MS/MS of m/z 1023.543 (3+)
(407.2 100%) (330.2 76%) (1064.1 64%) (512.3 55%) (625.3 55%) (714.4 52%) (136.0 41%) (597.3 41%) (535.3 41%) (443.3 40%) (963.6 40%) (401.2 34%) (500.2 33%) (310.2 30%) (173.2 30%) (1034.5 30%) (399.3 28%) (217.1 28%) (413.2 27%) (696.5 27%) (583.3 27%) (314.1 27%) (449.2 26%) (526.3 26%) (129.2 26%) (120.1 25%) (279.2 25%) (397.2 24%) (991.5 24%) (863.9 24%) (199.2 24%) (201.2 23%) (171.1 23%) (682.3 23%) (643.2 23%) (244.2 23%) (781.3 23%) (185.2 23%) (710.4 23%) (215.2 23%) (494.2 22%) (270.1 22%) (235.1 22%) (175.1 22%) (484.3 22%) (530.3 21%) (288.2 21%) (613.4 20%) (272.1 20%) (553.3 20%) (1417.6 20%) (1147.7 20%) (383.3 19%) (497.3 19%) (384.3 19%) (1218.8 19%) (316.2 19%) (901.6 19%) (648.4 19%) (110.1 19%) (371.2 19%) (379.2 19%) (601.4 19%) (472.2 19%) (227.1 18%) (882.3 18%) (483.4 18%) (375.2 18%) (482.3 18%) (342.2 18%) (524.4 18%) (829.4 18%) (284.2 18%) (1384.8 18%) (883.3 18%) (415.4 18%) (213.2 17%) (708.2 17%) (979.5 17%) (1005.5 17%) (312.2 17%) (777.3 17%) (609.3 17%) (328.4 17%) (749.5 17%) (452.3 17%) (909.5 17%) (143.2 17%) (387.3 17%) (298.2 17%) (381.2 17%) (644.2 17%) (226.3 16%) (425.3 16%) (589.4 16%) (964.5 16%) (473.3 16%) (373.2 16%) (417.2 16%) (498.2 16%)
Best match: TDLITVAVEPTDSPVIAQALAGEEIKPGPH
Reliability: about even, 50%
Could also be: TDLITVAVEPTDSPVIAQALAGEELKPGPH [about even, 50%]
The sequence fits with Ile and with Leu.
Neutral mass: 3067.607 Da
Marked peaks, taking the likeliest candidate: 310.2: y3; 407.2: y4; 535.3: y5; 648.4: y6; 777.3: y7; 963.6: y9; 482.3: y9++; 1034.5: y10; 1147.7: y11; 863.9: y17++; 1064.1: y21++; 217.1: b2; 330.2: b3; 443.3: b4; 714.4: b7; 235.1: y2-H2O; 312.2: b3-H2O; 526.3: b5-H2O; 625.3: b6-H2O; 110.1: immonium H; 964.5: y9 isotope

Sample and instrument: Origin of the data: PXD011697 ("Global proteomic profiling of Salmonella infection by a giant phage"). Experimental condition: organism: Salmonella enterica serovar Typhimurium; material: cells; medium: M9CA medium with glucose. The protein sample was treated with trypsin for digestion. Run on Orbitrap Fusion Lumos. Fragment masses are of low resolution, good to about 0.5 m/z.